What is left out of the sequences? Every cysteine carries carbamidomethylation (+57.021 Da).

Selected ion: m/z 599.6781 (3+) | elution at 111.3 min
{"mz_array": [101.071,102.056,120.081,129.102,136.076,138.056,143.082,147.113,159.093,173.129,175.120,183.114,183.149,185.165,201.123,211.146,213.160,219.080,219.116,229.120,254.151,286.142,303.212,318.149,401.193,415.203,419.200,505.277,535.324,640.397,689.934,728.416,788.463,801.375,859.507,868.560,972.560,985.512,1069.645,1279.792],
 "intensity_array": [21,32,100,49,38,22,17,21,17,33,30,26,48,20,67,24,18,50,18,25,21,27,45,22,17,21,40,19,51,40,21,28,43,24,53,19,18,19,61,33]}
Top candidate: VTAM(+15.99)VPLPIAGLLSDKR (confidence 99%)
Modifications: oxidation on M4 | Calculated mass: 1796.0230 Da | Backbone bonds with an ion: 9 of 16 | Precursor neutral mass: 1796.012 Da | Stretches of unproven order: V1-T2, A3-M4, P6-L7, P8-I9, G11-L13, S14-D15
Peaks accounted for: y1 at 175.120 | y2 at 303.212 | y4 at 505.277 | y7 at 788.463 | y8 at 859.507 | y10 at 1069.645 | y10 2+ at 535.324 | y12 at 1279.792 | y12 2+ at 640.397 | y13 2+ at 689.934 | b2 at 201.123 | b4 at 419.200 | b7 at 728.416 | b2-H2O at 183.114 | b3-H2O at 254.151 | b4-H2O at 401.193 | a2 at 173.129 | int(PL-CO) at 183.149 | int(PL) at 211.146 | int(AM(+15.99)) at 219.080 | int(AM(+15.99)V) at 318.149 | int(AM(+15.99)VP) at 415.203

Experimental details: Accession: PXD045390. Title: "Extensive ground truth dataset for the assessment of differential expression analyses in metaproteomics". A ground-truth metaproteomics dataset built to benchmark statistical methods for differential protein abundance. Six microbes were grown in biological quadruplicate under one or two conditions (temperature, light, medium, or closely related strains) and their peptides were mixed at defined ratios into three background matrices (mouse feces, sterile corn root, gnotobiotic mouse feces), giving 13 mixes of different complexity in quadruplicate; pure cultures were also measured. Proteolysis was carried out with trypsin. MS2 spectra: HCD, acquired on Orbitrap Exploris 480.